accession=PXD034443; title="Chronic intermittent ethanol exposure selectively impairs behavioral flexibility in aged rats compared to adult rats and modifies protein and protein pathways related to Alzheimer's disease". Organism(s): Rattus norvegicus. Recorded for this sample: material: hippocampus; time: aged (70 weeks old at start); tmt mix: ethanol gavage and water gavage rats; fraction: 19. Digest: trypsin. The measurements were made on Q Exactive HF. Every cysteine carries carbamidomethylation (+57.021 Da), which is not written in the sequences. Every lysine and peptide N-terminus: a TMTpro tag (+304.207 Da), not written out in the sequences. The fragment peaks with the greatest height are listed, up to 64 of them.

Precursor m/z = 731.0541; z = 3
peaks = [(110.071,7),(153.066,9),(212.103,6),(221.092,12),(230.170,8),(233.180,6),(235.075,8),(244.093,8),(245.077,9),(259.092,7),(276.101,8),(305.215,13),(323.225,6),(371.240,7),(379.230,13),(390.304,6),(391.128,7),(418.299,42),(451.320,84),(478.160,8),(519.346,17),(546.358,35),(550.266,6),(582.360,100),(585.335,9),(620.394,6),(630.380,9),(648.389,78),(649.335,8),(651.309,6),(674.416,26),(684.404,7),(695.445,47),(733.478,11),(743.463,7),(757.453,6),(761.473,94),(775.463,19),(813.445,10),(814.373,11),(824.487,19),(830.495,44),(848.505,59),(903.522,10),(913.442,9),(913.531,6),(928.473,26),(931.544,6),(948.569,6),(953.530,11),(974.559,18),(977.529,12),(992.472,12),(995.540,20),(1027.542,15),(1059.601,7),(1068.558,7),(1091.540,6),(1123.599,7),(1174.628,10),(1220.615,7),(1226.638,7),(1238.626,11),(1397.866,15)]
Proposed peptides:
* LTELSM[Oxidation]QDEELMK, probability 99%
Modifications: oxidation on M6
Mass error: -0.2 ppm
Cleavages seen: 12 of 12
From protein: Mitochondrial import inner membrane translocase subunit Tim10 (Timm10, P62074)
Position in protein: 69-81
Protein's organism: Rattus norvegicus
Precursor neutral mass: 2190.140 Da
Stretches of unproven order: none
Annotation: 451.32 = y1 | 582.36 = y2 | 695.45 = y3 | 824.49 = y4 | 953.53 = y5 | 1068.56 = y6 | 418.30 = b1 | 519.35 = b2 | 648.39 = b3 | 761.47 = b4 | 848.51 = b5 | 995.54 = b6 | 1123.60 = b7 | 1238.63 = b8 | 630.38 = b3-H2O | 743.46 = b4-H2O | 830.50 = b5-H2O | 931.54 = b6-CH4SO | 977.53 = b6-H2O | 1059.60 = b7-CH4SO | 1174.63 = b8-CH4SO | 1220.62 = b8-H2O | 390.30 = a1 | 620.39 = a3 | 733.48 = a4 | 235.08 = int. SM[Oxidation] | 244.09 = int. QD | 245.08 = int. DE | 259.09 = int. EE | 276.10 = int. M[Oxidation]Q | 391.13 = int. M[Oxidation]QD | 478.16 = int. SM[Oxidation]QD | 305.22 = intact tag